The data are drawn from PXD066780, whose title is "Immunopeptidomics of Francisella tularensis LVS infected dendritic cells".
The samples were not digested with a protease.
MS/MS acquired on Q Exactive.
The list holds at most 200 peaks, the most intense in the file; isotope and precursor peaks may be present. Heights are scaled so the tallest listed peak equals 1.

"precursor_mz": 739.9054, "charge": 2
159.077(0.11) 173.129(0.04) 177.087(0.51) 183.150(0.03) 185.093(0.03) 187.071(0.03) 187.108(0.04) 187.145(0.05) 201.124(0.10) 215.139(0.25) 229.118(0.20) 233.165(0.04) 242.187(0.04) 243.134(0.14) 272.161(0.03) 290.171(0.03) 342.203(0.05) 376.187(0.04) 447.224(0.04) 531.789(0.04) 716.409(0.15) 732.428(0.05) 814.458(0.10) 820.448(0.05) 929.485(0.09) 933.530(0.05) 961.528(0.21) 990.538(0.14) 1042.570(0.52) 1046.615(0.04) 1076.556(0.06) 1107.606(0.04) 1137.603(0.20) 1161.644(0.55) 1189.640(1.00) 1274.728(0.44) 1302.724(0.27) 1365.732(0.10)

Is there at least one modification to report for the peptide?
No reportable modification.

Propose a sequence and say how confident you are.
* IDIFARPTAGFITG | near certain, 99%

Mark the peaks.
177.087 → y2+ +TG
290.171 → y3+ +I
990.538 → y10+
1137.603 → y11+ +F
229.118 → b2+ +ID
342.203 → b3+ +I
716.409 → b6+ +FAR
1042.570 → b10+
1189.640 → b11+ +F
1302.724 → b12+ +I
159.077 → y2-H2O+
272.161 → y3-H2O+
201.124 → a2+
1161.644 → a11+
1274.728 → a12+
187.145 → int(IT-CO)
215.139 → int(IT)
376.187 → int(DIF)
447.224 → int(DIFA)

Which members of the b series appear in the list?
b2, b3, b6, b10, b11 and b12.

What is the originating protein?
Monocarboxylate transporter 4 (Slc16a3, P57787, Mus musculus), residues 277 to 290.